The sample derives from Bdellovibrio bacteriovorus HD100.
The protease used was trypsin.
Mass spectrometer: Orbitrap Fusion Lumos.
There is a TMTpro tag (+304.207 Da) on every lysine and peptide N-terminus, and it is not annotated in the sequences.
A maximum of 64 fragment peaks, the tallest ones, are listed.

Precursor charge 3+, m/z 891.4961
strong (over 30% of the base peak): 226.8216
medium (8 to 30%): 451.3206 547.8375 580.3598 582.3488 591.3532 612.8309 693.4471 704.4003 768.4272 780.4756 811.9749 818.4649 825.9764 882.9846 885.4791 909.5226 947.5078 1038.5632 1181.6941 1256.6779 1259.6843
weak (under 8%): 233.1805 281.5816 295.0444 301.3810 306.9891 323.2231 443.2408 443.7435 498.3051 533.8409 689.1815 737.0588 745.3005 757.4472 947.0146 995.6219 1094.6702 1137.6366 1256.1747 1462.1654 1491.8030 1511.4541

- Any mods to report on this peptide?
  Negative.

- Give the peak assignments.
  451.3206,y1
498.3051,b3(2+)
547.8375,b4(2+)
580.3598,y2
582.3488,b5-H2O(2+)
591.3532,b5(2+)
693.4471,y3
704.4003,b7(2+)
768.4272,b8(2+)
780.4756,y4
909.5226,y5
947.0146,b11(2+)
947.5078,b11(2+) iso1
1038.5632,y6
1094.6702,b4
1137.6366,y7
1181.6941,b5
1491.8030,y10

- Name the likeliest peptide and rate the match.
  KEEVSPEQVEESLEK
Chance of being right: 0.99

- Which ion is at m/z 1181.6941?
  That peak, m/z 1181.6941, is b5: the first 5 residues (KEEVS), charge 1+.

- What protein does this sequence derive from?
  RNA polymerase sigma-E factor (rpoE, Q6MPH3), residues 79 to 93.

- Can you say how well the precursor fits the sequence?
  Using the theoretical m/z of 891.4985, one obtains an error of -2.7 ppm.